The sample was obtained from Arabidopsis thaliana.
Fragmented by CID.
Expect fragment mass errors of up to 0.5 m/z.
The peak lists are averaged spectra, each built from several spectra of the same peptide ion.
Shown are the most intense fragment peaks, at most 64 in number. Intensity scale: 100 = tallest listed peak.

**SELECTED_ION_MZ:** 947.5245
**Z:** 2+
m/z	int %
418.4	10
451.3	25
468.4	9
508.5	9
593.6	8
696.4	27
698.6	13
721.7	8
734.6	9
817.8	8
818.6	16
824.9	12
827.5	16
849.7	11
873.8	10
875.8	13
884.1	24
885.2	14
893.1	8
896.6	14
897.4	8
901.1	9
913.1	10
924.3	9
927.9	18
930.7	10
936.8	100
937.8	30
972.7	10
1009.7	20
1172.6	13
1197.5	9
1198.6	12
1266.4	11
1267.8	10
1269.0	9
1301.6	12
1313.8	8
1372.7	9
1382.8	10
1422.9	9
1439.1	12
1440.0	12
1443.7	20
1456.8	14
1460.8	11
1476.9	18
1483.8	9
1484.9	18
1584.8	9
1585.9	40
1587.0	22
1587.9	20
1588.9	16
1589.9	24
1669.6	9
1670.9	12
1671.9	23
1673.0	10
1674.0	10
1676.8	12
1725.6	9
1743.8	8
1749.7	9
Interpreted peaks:
y1: 451.3
y3: 593.6
y8: 1198.6
y9: 1313.8
y10: 1476.9
b1: 418.4
b3: 696.4
b5: 896.6
b6: 1009.7
b7: 1172.6
b8: 1301.6
b9: 1372.7
b10: 1443.7
b5 isotope: 897.4
Likeliest peptide: (itraq8)-LYDEALYEAAK(itraq8)
Match probability: 99%
Elemental formula: C73[13C]14H136N18[15N]2O26
Intensity explained: 21%
Cleavages seen: 9 of 10
Order not shown by the fragments: E4-A5